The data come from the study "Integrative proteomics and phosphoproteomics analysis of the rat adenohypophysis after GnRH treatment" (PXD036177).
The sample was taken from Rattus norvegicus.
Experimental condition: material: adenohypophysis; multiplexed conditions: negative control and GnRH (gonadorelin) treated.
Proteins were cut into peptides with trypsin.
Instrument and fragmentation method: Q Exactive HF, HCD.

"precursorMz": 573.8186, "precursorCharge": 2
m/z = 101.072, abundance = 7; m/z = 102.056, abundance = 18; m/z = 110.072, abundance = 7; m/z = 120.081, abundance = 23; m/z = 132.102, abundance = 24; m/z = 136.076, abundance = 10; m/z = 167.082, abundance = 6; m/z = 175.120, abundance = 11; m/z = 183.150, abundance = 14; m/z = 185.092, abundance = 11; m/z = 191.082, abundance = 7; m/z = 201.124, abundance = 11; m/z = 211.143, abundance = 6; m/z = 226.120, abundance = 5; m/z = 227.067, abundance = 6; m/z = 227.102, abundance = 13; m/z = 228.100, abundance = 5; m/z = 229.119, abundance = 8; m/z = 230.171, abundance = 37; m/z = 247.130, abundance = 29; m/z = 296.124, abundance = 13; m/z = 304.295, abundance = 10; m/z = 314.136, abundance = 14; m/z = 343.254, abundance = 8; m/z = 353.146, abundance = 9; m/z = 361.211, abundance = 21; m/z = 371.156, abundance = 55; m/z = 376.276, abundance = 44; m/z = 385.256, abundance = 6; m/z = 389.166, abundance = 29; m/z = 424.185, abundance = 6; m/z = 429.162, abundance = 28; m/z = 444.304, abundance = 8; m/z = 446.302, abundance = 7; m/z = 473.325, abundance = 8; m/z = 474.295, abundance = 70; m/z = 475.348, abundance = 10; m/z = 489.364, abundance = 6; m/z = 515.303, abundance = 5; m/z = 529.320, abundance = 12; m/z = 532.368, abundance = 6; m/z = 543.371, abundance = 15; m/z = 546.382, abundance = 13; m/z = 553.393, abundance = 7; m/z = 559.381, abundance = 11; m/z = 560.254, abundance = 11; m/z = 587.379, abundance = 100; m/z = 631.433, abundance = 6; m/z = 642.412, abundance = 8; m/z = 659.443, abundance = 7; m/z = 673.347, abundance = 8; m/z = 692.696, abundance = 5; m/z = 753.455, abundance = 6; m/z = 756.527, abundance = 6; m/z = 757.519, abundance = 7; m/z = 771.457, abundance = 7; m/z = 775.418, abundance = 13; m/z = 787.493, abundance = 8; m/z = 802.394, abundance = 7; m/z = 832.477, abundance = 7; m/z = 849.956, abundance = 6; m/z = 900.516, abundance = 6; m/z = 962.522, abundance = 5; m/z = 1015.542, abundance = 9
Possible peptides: {"(+229.16)-MLIPSEDL": "99%"}
Modifications: a TMT 6/10/11-plex tag on the N-terminus | Elemental formula: C48[13C]4H88N9[15N]O16S | Theoretical neutral mass: 1145.6205 Da | Cleavages seen: 6 of 7 | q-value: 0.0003 | From protein: Transmembrane protein 184A (Tmem184a, Q4QQS1) | Protein's organism: Rattus norvegicus | Neutral mass: 1145.623 Da | Order not fixed by the main ion series: P4-S5
Identified fragments:
132.102,y(1)
247.130,y(2)
560.254,y(5)
673.347,y(6)
361.211,b(1)
474.295,b(2)
587.379,b(3)
771.457,b(5)
900.516,b(6)
1015.542,b(7)
229.119,y(2)-H2O
753.455,b(5)-H2O
446.302,a(2)
559.381,a(3)
296.124,int. PSE-H2O
314.136,int. PSE
429.162,int. PSED
102.056,immonium E
230.171,tag ion